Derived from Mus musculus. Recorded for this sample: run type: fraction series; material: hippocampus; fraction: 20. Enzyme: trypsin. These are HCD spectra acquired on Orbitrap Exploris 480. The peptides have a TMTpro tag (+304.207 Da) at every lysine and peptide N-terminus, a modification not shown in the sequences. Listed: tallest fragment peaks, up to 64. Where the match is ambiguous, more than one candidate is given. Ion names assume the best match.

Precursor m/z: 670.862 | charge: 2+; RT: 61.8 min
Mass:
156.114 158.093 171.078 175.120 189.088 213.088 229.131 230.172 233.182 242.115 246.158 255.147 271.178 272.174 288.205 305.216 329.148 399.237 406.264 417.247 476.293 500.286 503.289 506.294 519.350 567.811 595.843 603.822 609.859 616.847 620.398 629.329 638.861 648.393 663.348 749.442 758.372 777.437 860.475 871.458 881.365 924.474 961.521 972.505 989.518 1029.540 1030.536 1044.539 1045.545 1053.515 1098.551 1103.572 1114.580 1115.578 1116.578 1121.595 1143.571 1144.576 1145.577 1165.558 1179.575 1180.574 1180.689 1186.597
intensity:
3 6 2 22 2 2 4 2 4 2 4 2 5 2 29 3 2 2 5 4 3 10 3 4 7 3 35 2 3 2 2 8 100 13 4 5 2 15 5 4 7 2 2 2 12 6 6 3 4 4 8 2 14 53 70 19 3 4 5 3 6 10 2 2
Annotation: 175.120 -> y1 +R; 288.205 -> y2 +L; 417.247 -> y3 +E; 406.264 -> b1 +T; 519.350 -> b2 +L; 648.393 -> b3 +E; 777.437 -> b4 +E; 924.474 -> b5 +M[+15.9949]; 1053.515 -> b6 +E; 158.093 -> y1-NH3; 271.178 -> y2-NH3; 399.237 -> y3-H2O; 500.286 -> y4-CH4SO; 629.329 -> y5-CH4SO; 758.372 -> y6-CH4SO; 871.458 -> y7-CH4SO; 860.475 -> b5-CH4SO; 989.518 -> b6-CH4SO; 620.398 -> a3; 749.442 -> a4; 638.861 -> p-CH4SO^2; 305.216 -> cleaved tag
ID: TLEEM[+15.9949]ELR
Assignment confidence: 99%
Competing matches: none in contention
Molecular formula: C50[13C]7H98N12[15N]2O20S | Theoretical neutral mass: 1339.6978 Da | Bond coverage: 7 of 7 | Precursor neutral mass: 1339.709 Da | Residues whose order the peaks leave open: none